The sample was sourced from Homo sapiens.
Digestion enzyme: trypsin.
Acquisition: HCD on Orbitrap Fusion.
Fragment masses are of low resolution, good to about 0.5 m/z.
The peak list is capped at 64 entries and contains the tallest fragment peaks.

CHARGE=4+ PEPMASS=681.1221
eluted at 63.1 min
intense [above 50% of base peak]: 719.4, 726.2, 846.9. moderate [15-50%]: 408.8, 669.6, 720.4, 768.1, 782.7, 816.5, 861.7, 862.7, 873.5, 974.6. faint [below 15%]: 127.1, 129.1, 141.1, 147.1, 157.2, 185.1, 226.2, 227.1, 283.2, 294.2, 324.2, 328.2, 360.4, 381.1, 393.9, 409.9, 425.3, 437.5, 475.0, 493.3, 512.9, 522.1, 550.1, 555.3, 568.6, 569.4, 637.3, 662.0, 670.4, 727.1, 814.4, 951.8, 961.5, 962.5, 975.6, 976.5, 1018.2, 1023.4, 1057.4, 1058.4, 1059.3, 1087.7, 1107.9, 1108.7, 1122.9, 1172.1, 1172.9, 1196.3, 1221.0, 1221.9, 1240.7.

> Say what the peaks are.
147.1 (y1 +K), 294.2 (y2 +F), 493.3 (y4 +AQ), 719.4 (y6 +PE), 360.4 (y6²⁺), 816.5 (y7 +P), 408.8 (y7²⁺), 873.5 (y8 +G), 974.6 (y9 +T), 1087.7 (y10 +I), 1057.4 (y19²⁺), 1107.9 (y20²⁺ +T), 1172.1 (y21²⁺ +E), 1221.0 (y22²⁺ +P), 814.4 (y22³⁺), 846.9 (y23³⁺ +P), 185.1 (b2 +IA), 129.1 (y1-H2O), 637.3 (b12-H2O²⁺), 157.2 (a2), 720.4 (y6 isotope), 975.6 (y9 isotope)

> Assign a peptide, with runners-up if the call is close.
IAPPETPDSKVRMVIITGPPEAQFK (99%)

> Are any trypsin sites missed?
Missed cleavage count: 2; located after K10 and R12.

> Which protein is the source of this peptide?
Insulin-like growth factor 2 mRNA-binding protein 1 (IGF2BP1, Q9NZI8), residues 441 to 465.

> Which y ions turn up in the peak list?
y1, y2, y4, y6, y7, y8, y9, y10, y19, y20, y21, y22 and y23.

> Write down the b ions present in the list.
b2.